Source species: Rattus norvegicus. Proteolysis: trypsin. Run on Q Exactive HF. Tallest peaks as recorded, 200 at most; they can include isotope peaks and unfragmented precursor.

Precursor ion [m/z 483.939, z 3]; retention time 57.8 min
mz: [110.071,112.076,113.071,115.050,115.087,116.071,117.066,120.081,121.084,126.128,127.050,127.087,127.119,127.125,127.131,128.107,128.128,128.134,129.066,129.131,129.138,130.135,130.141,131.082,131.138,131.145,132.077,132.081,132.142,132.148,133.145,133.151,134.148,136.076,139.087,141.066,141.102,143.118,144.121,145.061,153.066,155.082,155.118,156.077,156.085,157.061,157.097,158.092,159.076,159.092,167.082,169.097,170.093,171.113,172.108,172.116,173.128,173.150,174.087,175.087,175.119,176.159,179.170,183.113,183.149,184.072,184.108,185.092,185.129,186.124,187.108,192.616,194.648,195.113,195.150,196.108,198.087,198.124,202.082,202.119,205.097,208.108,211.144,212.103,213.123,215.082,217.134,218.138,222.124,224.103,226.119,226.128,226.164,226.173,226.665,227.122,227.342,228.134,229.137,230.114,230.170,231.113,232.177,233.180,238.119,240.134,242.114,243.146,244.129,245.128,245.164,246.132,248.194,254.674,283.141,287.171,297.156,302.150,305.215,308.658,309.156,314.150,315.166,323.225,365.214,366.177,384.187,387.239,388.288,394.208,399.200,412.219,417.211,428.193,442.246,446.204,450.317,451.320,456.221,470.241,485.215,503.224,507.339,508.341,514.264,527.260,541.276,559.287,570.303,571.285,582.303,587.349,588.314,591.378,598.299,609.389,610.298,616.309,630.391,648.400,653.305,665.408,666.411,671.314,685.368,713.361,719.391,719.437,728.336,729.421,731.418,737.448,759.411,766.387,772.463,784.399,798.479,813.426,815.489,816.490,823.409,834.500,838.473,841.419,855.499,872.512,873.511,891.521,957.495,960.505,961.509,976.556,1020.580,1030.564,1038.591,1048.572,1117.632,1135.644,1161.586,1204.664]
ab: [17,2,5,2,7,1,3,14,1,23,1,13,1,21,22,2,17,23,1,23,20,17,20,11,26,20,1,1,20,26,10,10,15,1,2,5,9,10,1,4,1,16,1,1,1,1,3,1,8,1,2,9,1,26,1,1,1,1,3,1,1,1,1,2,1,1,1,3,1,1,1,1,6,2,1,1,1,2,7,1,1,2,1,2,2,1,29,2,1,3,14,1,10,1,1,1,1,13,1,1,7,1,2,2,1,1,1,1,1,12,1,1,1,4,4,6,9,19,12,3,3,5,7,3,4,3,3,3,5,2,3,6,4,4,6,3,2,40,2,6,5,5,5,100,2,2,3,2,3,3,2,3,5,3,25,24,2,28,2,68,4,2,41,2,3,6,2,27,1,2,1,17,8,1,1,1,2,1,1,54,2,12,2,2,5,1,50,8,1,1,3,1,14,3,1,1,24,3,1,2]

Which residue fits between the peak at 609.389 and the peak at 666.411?
Gap of 57.022 observed, consistent with residue mass 57.021 for glycine (G).

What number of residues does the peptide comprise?
Its length is 13 residues.

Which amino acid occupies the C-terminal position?
K (lysine).

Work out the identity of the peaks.
451.320 y1 +K[+304.2071]
226.164 y1 2+
508.341 y2 +G
254.674 y2 2+
609.389 y3 +T
666.411 y4 +G
737.448 y5 +A
834.500 y6 +P
891.521 y7 +G
1038.591 y8 +F
1135.644 y9 +P
171.113 b2 +LG
228.134 b3 +G
315.166 b4 +S
412.219 b5 +P
559.287 b6 +F
616.309 b7 +G
713.361 b8 +P
784.399 b9 +A
841.419 b10 +G
591.378 y3-H2O
648.400 y4-H2O
719.437 y5-H2O
816.490 y6-H2O
873.511 y7-H2O
1020.580 y8-H2O
1117.632 y9-H2O
1204.664 y10-H2O
297.156 b4-H2O
394.208 b5-H2O
541.276 b6-H2O
598.299 b7-H2O
766.387 b9-H2O
823.409 b10-H2O
143.118 a2
287.171 a4
588.314 a7
685.368 a8
813.426 a10
115.050 internal GG
117.066 internal GS-CO
127.050 internal GS-H2O
127.087 internal GP-CO
129.066 internal AG
131.082 internal GT-CO
141.066 internal GT-H2O
141.102 internal PA-CO
145.061 internal GS
155.082 internal GP
157.097 internal SP-CO
159.076 internal GT
167.082 internal SP-H2O
169.097 internal PA
184.072 internal GGS-H2O
185.092 internal SP
202.082 internal GGS
205.097 internal FG
212.103 internal AGT-H2O
217.134 internal PF-CO
224.103 internal GSP-H2O
226.119 internal GPA
230.114 internal AGT
242.114 internal GSP
245.128 internal PF
283.141 internal GPAG
302.150 internal PFG
384.187 internal PAGTG
399.200 internal PFGP
470.241 internal PFGPA
527.260 internal PFGPAG
120.081 imm F
305.215 intact tag
126.128 tag reporter
127.119 tag reporter
127.125 tag reporter
127.131 tag reporter
128.128 tag reporter
128.134 tag reporter
129.131 tag reporter
129.138 tag reporter
130.135 tag reporter
130.141 tag reporter
131.138 tag reporter
131.145 tag reporter
132.142 tag reporter
132.148 tag reporter
133.145 tag reporter
133.151 tag reporter
134.148 tag reporter
121.084 imm F iso1
144.121 a2 iso1
156.085 internal GP iso1
172.116 b2 iso1
218.138 internal PF-CO iso1
226.665 y1 2+ iso1
229.137 b3 iso1
246.132 internal PF iso1

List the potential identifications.
1) LGGSPFGPAGTGK[+304.2071] | 0.99

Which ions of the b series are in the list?
b2, b3, b4, b5, b6, b7, b8, b9 and b10.

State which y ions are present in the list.
y1, y2, y3, y4, y5, y6, y7, y8 and y9.

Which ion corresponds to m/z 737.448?
The peak at m/z 737.448 belongs to y5, i.e. the last 5 residues (AGTGK), charge 1+.